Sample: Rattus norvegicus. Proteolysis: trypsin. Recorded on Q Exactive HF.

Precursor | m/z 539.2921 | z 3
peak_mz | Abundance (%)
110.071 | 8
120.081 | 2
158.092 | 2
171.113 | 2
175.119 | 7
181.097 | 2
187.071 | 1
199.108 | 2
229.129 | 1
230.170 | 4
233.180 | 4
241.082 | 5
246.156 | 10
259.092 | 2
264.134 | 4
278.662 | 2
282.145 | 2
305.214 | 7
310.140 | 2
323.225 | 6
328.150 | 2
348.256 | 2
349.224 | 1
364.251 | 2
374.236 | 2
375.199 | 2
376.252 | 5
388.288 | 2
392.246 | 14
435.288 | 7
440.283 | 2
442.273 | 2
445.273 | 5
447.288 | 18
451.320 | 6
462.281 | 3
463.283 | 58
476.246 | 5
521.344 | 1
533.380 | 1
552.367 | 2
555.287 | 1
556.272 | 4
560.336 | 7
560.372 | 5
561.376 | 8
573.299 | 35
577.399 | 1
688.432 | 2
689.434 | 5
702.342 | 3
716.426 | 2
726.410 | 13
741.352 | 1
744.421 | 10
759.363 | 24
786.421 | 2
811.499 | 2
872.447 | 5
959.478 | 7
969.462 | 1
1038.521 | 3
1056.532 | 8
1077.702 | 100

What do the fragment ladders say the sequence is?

The uncharged mass of the precursor at m/z 539.2921 (3+) is 1614.854 Da.

Stepping through the y ions from the C-terminus, beginning from water plus a proton (19.018):
y1 175.119: +156.101 = R
y2 246.156: +71.037 = A
y3 375.199: +129.043 = E
y4 476.246: +101.047 = T
y5 573.299: +97.053 = P
y6 702.342: +129.043 = E
y7 759.363: +57.021 = G
y8 872.447: +113.084 = L/I
y9 959.478: +87.031 = S
y10 1056.532: +97.054 = P
Taking the last y ion from MH+ leaves 559.33 = an unresolved gap

b ions, from the N-terminus, starting at a proton (1.007):
b1 392.246: +391.239 = S with the terminal +304.21
b2 463.283: +71.037 = A
b3 560.336: +97.053 = P
b5 744.421: +184.085 = possibly P + S (order not shown)

Spectrum assigned to [TMTpro]-SAPPSLGEPTEAR (calc. 1614.854 Da). Caveat: nothing in these steps tells L from I.

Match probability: 99%
Ions assigned: {"158.092": "y1-NH3", "171.113": "internal-LG", "175.119": "y1", "181.097": "internal-PT-H2O", "187.071": "internal-GE", "199.108": "internal-PT", "229.129": "y2-NH3", "246.156": "y2", "264.134": "internal-PPS-H2O", "282.145": "internal-PPS", "305.214": "tag ion", "310.140": "internal-EPT-H2O", "328.150": "internal-EPT", "364.251": "a1", "375.199": "y3", "392.246": "b1", "435.288": "a2", "445.273": "b2-H2O", "463.283": "b2", "476.246": "y4", "555.287": "y5-H2O", "556.272": "y5-NH3", "560.336": "b3", "573.299": "y5", "702.342": "y6", "716.426": "a5", "726.410": "b5-H2O", "741.352": "y7-H2O", "744.421": "b5", "759.363": "y7", "872.447": "y8", "959.478": "y9", "1038.521": "y10-H2O", "1056.532": "y10"}